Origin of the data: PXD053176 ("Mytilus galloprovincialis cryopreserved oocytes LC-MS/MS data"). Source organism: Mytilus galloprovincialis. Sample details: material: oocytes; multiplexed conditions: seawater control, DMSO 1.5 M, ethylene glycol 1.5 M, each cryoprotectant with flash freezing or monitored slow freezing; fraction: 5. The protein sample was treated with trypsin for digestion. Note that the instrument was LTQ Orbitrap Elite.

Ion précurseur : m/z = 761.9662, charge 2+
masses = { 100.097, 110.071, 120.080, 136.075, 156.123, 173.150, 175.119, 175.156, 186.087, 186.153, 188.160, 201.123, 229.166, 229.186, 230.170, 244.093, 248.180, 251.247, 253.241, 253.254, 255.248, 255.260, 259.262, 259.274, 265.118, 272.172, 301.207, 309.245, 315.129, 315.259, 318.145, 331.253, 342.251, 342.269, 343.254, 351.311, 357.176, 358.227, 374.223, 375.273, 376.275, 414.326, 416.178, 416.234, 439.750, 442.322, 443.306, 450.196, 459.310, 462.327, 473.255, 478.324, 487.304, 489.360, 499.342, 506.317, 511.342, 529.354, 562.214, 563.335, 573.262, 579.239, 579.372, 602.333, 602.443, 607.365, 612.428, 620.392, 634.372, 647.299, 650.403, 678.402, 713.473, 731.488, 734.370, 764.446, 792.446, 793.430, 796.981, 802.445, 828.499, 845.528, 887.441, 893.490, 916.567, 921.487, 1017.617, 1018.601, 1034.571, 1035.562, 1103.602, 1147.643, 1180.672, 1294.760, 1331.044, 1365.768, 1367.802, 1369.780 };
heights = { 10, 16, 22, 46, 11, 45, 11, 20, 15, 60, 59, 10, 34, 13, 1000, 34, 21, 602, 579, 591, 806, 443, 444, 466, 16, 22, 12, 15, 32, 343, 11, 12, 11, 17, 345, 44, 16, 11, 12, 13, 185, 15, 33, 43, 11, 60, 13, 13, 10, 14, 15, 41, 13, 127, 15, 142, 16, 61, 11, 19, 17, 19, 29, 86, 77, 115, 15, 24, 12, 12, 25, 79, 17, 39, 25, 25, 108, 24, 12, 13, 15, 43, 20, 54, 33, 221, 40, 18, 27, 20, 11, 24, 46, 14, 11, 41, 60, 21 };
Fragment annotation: 376.275 y1; 489.360 y2; 602.443 y3; 731.488 y4; 845.528 y5; 916.567 y6; 1017.617 y7; 1180.672 y8; 343.254 b1; 506.317 b2; 607.365 b3; 678.402 b4; 792.446 b5; 921.487 b6; 1034.571 b7; 713.473 y4-H2O; 828.499 y5-NH3; 315.259 a1; 478.324 a2; 579.372 a3; 650.403 a4; 764.446 a5; 893.490 a6; 315.129 internal-ANE; 357.176 internal-NEI; 416.178 internal-TANE; 450.196 internal-YTAN; 136.075 imm. Y; 230.170 whole tag
Plausible peptides:
1) (+229.16)-IYTANEILK(+229.16) (confidence 0.99)
Modified residues: a TMT 6/10/11-plex tag on the N-terminus and a TMT 6/10/11-plex tag on K9; Bond coverage: 8 of 8; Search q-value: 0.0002; Observed mass: 1521.918 Da; Stretches of unproven order: none